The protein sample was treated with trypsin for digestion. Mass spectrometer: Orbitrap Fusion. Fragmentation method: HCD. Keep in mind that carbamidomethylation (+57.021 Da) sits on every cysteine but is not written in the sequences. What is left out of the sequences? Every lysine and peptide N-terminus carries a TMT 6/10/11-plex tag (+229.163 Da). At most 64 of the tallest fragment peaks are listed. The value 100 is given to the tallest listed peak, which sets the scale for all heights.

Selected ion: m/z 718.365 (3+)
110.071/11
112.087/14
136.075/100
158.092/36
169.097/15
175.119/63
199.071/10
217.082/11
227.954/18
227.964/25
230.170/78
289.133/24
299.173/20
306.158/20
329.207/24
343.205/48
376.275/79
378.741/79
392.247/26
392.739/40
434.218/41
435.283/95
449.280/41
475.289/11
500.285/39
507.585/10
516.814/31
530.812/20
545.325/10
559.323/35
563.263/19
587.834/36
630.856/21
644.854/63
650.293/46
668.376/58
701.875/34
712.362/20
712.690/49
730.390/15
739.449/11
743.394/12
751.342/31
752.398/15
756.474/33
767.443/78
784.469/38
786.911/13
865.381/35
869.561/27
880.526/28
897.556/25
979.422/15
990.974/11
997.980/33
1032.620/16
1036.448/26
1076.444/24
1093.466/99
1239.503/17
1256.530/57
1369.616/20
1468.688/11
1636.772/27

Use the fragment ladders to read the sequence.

The precursor is at m/z 718.365, its charge is 3+, and its neutral mass is 2152.073 Da.

y series, read from the C-terminus, beginning at water plus a proton (19.018):
y1 175.119: +156.101 = R
y2 306.158: +131.039 = M
y3 434.218: +128.060 = Q
y4 563.263: +129.045 = E
y5 650.293: +87.030 = S
y6 751.342: +101.049 = T
y7 865.381: +114.039 = N
y8 979.422: +114.041 = N
y9 1036.448: +57.026 = G
y10 1093.466: +57.018 = G
y11 1256.530: +163.064 = Y
y12 1369.616: +113.086 = L/I
y13 1468.688: +99.072 = V
y15 1636.772: +168.084 = a mass that would fit A + P
Interval from the last y ion to the full peptide (MH+): 516.31 = a mass that would fit M + R, or T + W, after taking off the terminal +229.16

Start at 1.007 (a proton) and follow the b series from the N-terminus:
b(n) 784.469: +783.462 = a stretch that the mass alone does not identify
b(n) 897.556: +113.087 = L/I

That gives [516.31 Da][168.084 Da]VLYGGNNTSEQMR; these steps do not settle the rest. Any L could be I.

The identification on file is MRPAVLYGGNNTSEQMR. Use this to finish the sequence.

The gap of 516.31 is [TMT6plex]-MR, calculated 516.305.
The gap of 168.084 is PA, calculated 168.090.
Peptide mass: 2152.072 Da (calculated).

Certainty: very strong, 99%
Labelled peaks: 112.087 imm. R-NH3; 136.075 imm. Y; 158.092 y1-NH3; 169.097 internal-PA; 175.119 y1; 199.071 internal-SE-H2O; 217.082 internal-SE; 230.170 cleaved tag; 289.133 y2-NH3; 299.173 b3-NH3++; 306.158 y2; 343.205 b4++; 392.739 b5++; 434.218 y3; 449.280 b6++; 500.285 b2-NH3; 530.812 b7++; 559.323 b8++; 563.263 y4; 587.834 b9++; 644.854 b10++; 650.293 y5; 668.376 b4-NH3; 701.875 b11++; 712.362 p-H2O+++; 712.690 p-NH3+++; 743.394 b12-H2O++; 751.342 y6; 752.398 b12++; 756.474 a5; 767.443 b5-NH3; 784.469 b5; 786.911 b13-H2O++; 865.381 y7; 869.561 a6; 880.526 b6-NH3; 897.556 b6; 979.422 y8; 1036.448 y9; 1076.444 y10-NH3; 1093.466 y10; 1239.503 y11-NH3; 1256.530 y11; 1369.616 y12; 1468.688 y13; 1636.772 y15